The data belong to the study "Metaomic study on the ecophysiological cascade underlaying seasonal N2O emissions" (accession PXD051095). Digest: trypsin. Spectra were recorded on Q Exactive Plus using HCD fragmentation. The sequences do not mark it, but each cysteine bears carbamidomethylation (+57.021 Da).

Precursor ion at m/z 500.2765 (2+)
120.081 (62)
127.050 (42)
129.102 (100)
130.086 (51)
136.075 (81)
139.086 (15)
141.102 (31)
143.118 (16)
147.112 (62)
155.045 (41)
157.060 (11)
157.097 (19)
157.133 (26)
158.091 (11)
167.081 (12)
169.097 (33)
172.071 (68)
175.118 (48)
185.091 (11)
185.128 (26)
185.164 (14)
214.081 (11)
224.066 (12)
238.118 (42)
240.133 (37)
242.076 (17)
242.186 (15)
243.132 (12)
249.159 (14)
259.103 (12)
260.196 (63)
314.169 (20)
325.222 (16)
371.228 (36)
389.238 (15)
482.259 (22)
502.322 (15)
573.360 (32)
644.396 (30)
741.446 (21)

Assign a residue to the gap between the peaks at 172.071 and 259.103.
Observed 87.032, residue mass 87.032, matched to serine (S).

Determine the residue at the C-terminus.
K = lysine.

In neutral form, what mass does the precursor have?
It comes to 998.538 Da, via (m/z − 1.00728) × 2.

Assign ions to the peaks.
147.112	y(1)
260.196	y(2)
389.238	y(3)
502.322	y(4)
573.360	y(5)
644.396	y(6)
741.446	y(7)
371.228	y(7)(2+)
172.071	b(2)
259.103	b(3)
129.102	y(1)-18
130.086	y(1)-17
242.186	y(2)-18
155.045	b(2)-17
242.076	b(3)-17
240.133	internal PAA
314.169	internal AIE
482.259	internal PAAIE

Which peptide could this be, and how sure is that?
GNSPAAIELK (0.99)

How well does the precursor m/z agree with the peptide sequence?
The expected m/z is 500.2771, making the error -1.2 ppm.

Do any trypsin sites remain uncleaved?
Count: 0.

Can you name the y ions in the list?
y1, y2, y3, y4, y5, y6 and y7.